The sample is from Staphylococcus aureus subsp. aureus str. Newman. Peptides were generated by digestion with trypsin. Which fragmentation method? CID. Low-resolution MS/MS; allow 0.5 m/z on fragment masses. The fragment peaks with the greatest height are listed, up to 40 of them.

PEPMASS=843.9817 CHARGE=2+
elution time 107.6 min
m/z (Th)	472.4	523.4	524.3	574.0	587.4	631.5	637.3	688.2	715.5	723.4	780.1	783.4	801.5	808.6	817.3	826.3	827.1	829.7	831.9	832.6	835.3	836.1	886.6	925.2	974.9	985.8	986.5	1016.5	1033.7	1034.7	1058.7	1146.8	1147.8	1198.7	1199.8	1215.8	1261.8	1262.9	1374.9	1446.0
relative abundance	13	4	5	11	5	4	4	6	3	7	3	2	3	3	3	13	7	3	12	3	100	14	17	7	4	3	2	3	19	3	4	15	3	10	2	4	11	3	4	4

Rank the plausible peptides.
#1 QLAIDLFGNKDALIR - 99%

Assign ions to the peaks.
prec-H2O^2 at 835.3, y9 at 1033.7, y8 at 886.6, y10 at 1146.8, y4 at 472.4, y10^2 at 574.0, y11 at 1261.8, b11-NH3 at 1198.7, y13^2 at 723.4, y12^2 at 688.2, b5-NH3 at 524.3, y5 at 587.4, b6-NH3 at 637.3, b5-H2O at 523.4, y11^2 at 631.5, y12 at 1374.9, y13 at 1446.0, b11 at 1215.8, y9 isotope at 1034.7, y10 isotope at 1147.8, y14^2 at 780.1, y6 at 715.5, y7 at 829.7, b7 at 801.5, y11 isotope at 1262.9, b11-NH3 isotope at 1199.8

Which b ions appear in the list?
b7 and b11.

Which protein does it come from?
ATP-dependent Clp protease ATP-binding subunit ClpL (clpL, Q99R88), residues 469 to 483.